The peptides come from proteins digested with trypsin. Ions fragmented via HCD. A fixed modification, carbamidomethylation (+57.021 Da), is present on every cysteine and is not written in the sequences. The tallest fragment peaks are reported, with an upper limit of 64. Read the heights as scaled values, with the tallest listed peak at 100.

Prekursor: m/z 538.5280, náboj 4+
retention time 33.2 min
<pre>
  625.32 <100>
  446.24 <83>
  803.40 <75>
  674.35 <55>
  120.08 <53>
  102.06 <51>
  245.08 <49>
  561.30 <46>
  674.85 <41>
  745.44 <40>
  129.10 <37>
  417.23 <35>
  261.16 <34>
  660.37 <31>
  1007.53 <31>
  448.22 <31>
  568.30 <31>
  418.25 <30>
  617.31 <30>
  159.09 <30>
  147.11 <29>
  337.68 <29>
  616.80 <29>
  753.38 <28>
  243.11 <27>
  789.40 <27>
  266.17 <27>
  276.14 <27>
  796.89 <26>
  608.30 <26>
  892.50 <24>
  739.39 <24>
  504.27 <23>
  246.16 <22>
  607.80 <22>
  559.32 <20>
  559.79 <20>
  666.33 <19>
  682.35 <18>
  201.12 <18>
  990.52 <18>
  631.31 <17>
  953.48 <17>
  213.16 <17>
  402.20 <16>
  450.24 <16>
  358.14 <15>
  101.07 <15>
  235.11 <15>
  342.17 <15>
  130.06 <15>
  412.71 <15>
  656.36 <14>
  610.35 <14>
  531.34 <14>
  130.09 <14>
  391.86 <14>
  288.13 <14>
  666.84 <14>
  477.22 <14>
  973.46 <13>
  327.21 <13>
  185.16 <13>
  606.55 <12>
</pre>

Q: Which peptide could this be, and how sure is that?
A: M[Oxidation]KGLIDEVNQDFTNRINK
Match probability: 0.99

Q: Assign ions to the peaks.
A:
- 101.07: immonium Q
- 102.06: immonium E
- 120.08: immonium F
- 129.10: y1-H2O
- 130.09: y1-NH3
- 147.11: y1
- 243.11: int. NQ
- 245.08: int. DE
- 261.16: y2
- 276.14: b2
- 337.68: b6++
- 358.14: int. NQD
- 402.20: b7++
- 418.25: a4
- 446.24: b4
- 450.24: y11+++
- 504.27: y8++
- 559.32: b5
- 559.79: y9-NH3++
- 568.30: y9++
- 610.35: b6-CH4SO
- 616.80: y10-NH3++
- 617.31: y10-NH3++ isotope
- 625.32: y10++
- 666.33: y11-NH3++
- 674.35: b6
- 674.85: y11++
- 745.44: y6
- 796.89: y13++
- 803.40: b7
- 892.50: y7
- 990.52: y8-NH3
- 1007.53: y8

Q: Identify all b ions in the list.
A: b2, b4, b5, b6 and b7.

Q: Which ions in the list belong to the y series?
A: y1, y2, y6, y7, y8, y9, y10, y11 and y13.

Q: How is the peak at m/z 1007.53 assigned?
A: Ion: y8. m/z: 1007.53. Corresponds to the last 8 residues (DFTNRINK), charge 1+.